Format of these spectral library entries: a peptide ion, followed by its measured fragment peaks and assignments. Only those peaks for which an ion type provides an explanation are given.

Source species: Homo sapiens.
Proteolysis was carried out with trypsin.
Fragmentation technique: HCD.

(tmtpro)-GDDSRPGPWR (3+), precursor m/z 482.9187
112.087 9 immonium R-NH3
155.082 5 internal PG
157.109 2 y(1)-H2O
158.092 6 y(1)-NH3
159.091 3 immonium W
175.119 32 y(1)
244.140 8 internal SR
256.144 3 internal PW-CO
284.140 2 internal PW
306.666 12 y(5)++
376.204 3 y(6)-NH3++
384.717 2 y(6)++
398.215 6 internal SRPG
418.216 5 b(5)++
419.228 3 y(7)-H2O++
428.233 100 y(7)++
441.224 4 y(3)-NH3
458.251 6 y(3)
477.265 9 b(2)
485.746 16 y(8)++
495.253 12 b(7)++
498.247 3 y(4)-NH3
515.272 13 y(4)
592.291 35 b(3)
595.298 9 y(5)-NH3
612.324 74 y(5)
679.323 3 b(4)
818.397 2 b(5)-NH3
838.432 6 y(7)-NH3
953.455 3 y(8)-NH3
1068.484 4 y(9)-NH3
Confidence: 99%

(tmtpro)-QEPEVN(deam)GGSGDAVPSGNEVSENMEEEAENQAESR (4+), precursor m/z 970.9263
145.060 9 internal GS
173.056 6 internal N(deam)G
175.119 13 y(1)
227.102 8 internal EP
244.093 12 internal NE
260.087 10 internal SGD
262.151 32 y(2)
317.109 13 internal N(deam)GGS
331.124 9 internal SEN
356.155 15 internal PSGN
388.146 7 internal SGNE
391.193 13 y(3)
433.274 27 b(1)
441.198 9 internal PEVN(deam)
462.230 17 y(4)
485.198 26 internal PSGNE
534.322 7 a(2)
562.316 100 b(2)
584.267 17 internal PSGNEV
590.287 9 y(5)
704.330 28 y(6)
760.415 8 a(4)
788.411 77 b(4)
833.373 22 y(7)
859.484 9 a(5)
869.466 8 b(5)-H2O
887.479 50 b(5)
904.410 29 y(8)
1002.506 37 b(6)
1033.452 21 y(9)
1059.526 14 b(7)
1116.548 9 b(8)
1159.970 7 y(21)-NH3++
1162.493 18 y(10)
1291.537 18 y(11)
1375.626 6 b(11)
1422.576 9 y(12)
1423.578 9 y(12) 13C
1446.664 8 b(12)
1536.616 11 y(13)
1537.619 12 y(13) 13C
1752.688 15 y(15)
1753.693 18 y(15) 13C
Confidence: 99%

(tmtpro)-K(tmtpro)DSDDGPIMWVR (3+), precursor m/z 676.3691
112.087 4 immonium R-NH3
158.092 6 y(1)-NH3
159.092 12 immonium W
175.119 39 y(1)
257.160 5 y(2)-NH3
274.187 5 y(2)
305.215 13 intact tag
426.777 7 b(2)++
460.266 4 y(3)
527.806 5 b(4)++
585.322 13 b(5)++
591.303 4 y(4)
613.830 16 b(6)++
662.356 5 b(7)++
718.899 16 b(8)++
784.420 9 b(9)++
801.444 5 y(6)
841.441 4 y(7)-NH3
858.464 100 y(7)
973.490 24 y(8)
1175.548 22 y(10)
1290.574 6 y(11)
Confidence: 99%